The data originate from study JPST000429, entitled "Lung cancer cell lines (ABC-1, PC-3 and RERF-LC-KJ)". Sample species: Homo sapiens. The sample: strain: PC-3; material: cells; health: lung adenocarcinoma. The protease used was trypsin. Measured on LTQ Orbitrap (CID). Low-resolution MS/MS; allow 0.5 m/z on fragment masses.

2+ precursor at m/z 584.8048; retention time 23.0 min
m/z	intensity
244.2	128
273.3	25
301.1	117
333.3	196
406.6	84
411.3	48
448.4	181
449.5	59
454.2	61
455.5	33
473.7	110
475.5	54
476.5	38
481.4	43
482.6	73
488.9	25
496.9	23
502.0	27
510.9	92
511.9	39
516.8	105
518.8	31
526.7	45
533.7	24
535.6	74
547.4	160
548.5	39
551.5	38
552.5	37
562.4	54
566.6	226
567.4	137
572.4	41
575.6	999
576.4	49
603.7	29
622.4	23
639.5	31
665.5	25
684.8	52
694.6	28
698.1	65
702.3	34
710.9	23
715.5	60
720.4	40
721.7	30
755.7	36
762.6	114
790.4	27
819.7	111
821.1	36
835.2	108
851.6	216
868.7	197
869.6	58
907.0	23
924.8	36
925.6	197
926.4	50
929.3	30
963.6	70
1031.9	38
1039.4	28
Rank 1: RSGFSSVSVSR - tentative; else HYQTGQPLPK - doubtful
Different peptides fit this precursor.
Precursor neutral mass: 1167.595 Da
Fragment assignments under the best match: b2 = 244.2, a3 = 273.3, b3 = 301.1, y4 or b4 = 448.4, y5 = 547.4, y5+i = 548.5, precursor-H2O(2+) = 575.6, b6 = 622.4, y8-NH3 = 851.6, y8 = 868.7, y8+i = 869.6, y9 = 925.6, y9+i = 926.4